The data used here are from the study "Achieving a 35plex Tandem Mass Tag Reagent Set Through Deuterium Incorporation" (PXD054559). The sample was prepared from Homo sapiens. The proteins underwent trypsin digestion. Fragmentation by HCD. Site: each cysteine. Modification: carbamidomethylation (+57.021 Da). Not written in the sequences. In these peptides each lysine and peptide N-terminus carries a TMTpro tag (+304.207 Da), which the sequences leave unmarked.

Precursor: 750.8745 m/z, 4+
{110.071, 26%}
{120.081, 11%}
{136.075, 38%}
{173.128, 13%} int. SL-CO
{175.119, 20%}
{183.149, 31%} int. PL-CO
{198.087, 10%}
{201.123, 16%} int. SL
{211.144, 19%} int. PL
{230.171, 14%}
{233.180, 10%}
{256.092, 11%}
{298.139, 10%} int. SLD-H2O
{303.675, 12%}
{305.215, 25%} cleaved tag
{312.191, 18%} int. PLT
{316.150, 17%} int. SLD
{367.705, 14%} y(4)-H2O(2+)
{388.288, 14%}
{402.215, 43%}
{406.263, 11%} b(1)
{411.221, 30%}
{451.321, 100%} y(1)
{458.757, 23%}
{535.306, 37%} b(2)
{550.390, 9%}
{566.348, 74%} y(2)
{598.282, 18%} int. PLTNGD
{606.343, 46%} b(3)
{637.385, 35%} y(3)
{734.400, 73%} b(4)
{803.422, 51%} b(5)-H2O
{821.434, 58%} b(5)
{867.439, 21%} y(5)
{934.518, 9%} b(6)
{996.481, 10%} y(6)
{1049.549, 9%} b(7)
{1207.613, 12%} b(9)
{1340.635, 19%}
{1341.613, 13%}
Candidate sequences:
1) TEAQSLDSAVPLTNGDTEDDADK (prob. 0.99)
Modified residues: only the fixed ones
Precursor mass error: -0.5 ppm
Intensity explained: 71%
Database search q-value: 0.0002
From protein: Ankyrin repeat domain-containing protein 10 (ANKRD10, Q9NXR5)
Species: Homo sapiens
Residues whose order the peaks leave open: S8-A9, V10-T17